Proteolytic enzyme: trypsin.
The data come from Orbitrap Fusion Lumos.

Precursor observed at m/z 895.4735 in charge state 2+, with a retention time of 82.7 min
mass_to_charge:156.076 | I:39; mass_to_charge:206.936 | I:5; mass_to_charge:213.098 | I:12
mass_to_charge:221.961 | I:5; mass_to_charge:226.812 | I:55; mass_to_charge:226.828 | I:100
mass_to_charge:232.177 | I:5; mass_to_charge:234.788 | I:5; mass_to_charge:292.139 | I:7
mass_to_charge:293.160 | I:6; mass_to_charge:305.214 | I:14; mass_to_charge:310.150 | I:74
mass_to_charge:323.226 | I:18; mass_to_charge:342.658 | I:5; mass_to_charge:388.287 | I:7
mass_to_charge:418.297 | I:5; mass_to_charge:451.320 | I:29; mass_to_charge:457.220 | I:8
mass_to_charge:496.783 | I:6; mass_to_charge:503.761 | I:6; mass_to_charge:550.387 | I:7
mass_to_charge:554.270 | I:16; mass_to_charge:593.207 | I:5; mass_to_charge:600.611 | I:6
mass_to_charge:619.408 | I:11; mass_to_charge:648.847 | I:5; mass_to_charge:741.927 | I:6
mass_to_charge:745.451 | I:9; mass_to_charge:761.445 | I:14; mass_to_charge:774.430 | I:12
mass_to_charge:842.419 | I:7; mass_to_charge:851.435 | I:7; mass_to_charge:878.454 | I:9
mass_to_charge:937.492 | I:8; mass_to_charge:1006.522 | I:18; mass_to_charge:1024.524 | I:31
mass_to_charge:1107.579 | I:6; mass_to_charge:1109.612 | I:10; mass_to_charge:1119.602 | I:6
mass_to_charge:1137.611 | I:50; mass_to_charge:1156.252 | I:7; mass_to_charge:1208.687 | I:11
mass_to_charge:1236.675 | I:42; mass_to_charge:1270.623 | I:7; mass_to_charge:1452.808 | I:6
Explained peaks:
* 156.08 = y1
* 213.10 = y2
* 310.15 = y3
* 457.22 = y4
* 554.27 = y5
* 774.43 = b5
* 937.49 = b6
* 1024.52 = b7
* 1137.61 = b8
* 1236.68 = b9
* 292.14 = y3-18
* 1006.52 = b7-18
* 1119.60 = b8-18
* 1109.61 = a8
* 1208.69 = a9
* 305.21 = intact tag
Call: [+304.2071]-Q[-17.0265]GITSYSLVPFPGH
ID confidence: 70%
Next best: another sequence or form (30%)
Measured neutral mass: 1788.932 Da